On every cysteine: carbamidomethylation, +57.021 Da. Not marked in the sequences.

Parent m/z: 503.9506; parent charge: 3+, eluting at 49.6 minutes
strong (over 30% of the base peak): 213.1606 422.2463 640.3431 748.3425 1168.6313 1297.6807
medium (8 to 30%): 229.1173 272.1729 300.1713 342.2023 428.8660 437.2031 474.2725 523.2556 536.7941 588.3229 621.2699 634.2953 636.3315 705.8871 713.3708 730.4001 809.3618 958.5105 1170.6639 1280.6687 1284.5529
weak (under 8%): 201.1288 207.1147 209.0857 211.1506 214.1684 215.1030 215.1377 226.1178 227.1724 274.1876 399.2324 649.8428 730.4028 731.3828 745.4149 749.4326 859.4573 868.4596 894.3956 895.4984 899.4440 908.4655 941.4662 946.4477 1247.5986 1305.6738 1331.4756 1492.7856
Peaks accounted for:
y2 +VR	274.1876
y6	730.4001
y7++ +I	422.2463
y8 +D	958.5105
y10 +PL	1168.6313
y11 +E	1297.6807
y12++ +I	705.8871
b2 +VI	213.1606
b3 +E	342.2023
y6-NH3	713.3708
y8-NH3	941.4662
y11-NH3	1280.6687
y11-H2O++	640.3431
int(LD)	229.1173
Leading candidate: VIEPLDIGQDRVR, probability 99%
Modifications: none; Molecular formula: C65H112N20O21; Monoisotopic mass: 1508.8311 Da; Error: -0.7 ppm; Matched intensity: 54%; Residues the ladder does not order: P4-L5, G8-R11, V12-R13

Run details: Derived from Oncorhynchus mykiss. Posterior intestinal mucosa scraped, pooled from 3 fish, lysed in urea/thiourea/CHAPS buffer, FASP digestion with trypsin/Lys-C, iRT peptides spiked; microflow C18 LC on TripleTOF 5600+, information-dependent acquisition (Top-40) for library, SWATH for quantification. Recorded for this sample: material: posterior intestinal mucosa; treatment: Yersinia ruckeri biotype 1 (CSF007-82) bath exposure; time: 3 days post exposure; extract: FASP tryptic digest. Enzyme: trypsin. Recorded on TripleTOF 5600.